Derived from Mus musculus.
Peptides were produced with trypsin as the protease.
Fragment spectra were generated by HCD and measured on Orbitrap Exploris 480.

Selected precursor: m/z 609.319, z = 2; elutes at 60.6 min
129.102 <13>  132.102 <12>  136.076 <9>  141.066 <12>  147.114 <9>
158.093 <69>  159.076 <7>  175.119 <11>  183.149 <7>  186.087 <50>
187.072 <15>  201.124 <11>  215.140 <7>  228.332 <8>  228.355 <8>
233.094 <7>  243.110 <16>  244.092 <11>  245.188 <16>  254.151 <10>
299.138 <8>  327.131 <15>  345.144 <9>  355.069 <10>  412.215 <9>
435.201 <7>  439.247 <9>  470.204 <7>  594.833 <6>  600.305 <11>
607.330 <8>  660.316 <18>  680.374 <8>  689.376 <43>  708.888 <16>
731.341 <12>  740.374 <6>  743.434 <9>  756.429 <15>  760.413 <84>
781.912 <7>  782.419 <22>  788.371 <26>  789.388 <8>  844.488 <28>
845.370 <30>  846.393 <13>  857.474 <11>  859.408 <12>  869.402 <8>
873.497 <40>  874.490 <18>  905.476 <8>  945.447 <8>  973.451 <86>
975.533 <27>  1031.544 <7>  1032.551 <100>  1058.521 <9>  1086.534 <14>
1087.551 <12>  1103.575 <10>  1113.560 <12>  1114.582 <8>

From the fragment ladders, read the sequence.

Converting the precursor at m/z 609.319 (2+) to neutral mass gives 1216.623 Da.

y series, C-terminal residue first, counted from water plus a proton (19.018):
y1 132.102: +113.084 = L/I
y2 245.188: +113.086 = L/I
y(n) 743.434: +498.246 = a gap of unknown composition
y(n) 844.488: +101.054 = T
y(n) 975.533: +131.045 = M
y(n) 1032.551: +57.018 = G
y(n) 1103.575: +71.024 = A
MH+ - last y ion: 114.06 = N

b ladder as read from the N-terminus, with a proton (1.007) as the base:
b2 186.087: +185.080 = a gap that may be A + N, or G + Q (this step gives no order)
b3 243.110: +57.023 = G
b(n) 973.451: +730.341 = a gap of unknown composition
b(n) 1086.534: +113.083 = L/I
From: last b ion; to: whole peptide (MH+ - H2O); difference: 113.09 = L/I

These singly charged ions give only part of the sequence: NAGMT(498.246 Da)LL. I and L are not distinguished.

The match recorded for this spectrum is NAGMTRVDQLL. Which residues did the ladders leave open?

498.246 = RVDQ (calculated 498.255)
Whole peptide: calculated 1216.623 Da, measured 1216.623.

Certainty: near certain
Annotation: 132.102 [y1], 158.093 [a2], 186.087 [b2], 243.110 [b3], 245.188 [y2], 600.305 [precursor-H2O(2+)], 743.434 [y6], 844.488 [y7], 973.451 [b9], 975.533 [y8], 1032.551 [y9], 1086.534 [b10], 1103.575 [y10]